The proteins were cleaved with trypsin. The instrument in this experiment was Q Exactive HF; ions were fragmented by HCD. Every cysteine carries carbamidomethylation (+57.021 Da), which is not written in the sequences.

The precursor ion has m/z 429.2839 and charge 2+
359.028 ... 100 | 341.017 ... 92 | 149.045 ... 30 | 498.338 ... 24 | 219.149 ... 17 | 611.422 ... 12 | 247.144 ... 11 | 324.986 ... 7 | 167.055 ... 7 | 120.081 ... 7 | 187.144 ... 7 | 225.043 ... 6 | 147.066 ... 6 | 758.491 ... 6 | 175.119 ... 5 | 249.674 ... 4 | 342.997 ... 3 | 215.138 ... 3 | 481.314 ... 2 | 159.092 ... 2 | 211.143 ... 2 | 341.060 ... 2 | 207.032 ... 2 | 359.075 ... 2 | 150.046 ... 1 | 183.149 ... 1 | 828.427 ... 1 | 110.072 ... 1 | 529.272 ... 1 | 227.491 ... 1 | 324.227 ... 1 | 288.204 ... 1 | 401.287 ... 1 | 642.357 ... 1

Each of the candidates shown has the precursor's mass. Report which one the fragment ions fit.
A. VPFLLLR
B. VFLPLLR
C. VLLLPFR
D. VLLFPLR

VFLPLLR, labeled B. Series b and y, matched ions: 4 for A, 8 for B, 2 for C and 3 for D.

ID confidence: 99%
Peaks accounted for: F immonium at 120.081; y1 at 175.119; a2 at 219.149; b2 at 247.144; y4 2+ at 249.674; y2 at 288.204; internal-LPL at 324.227; y3 at 401.287; y4-NH3 at 481.314; y4 at 498.338; y5 at 611.422; y6 at 758.491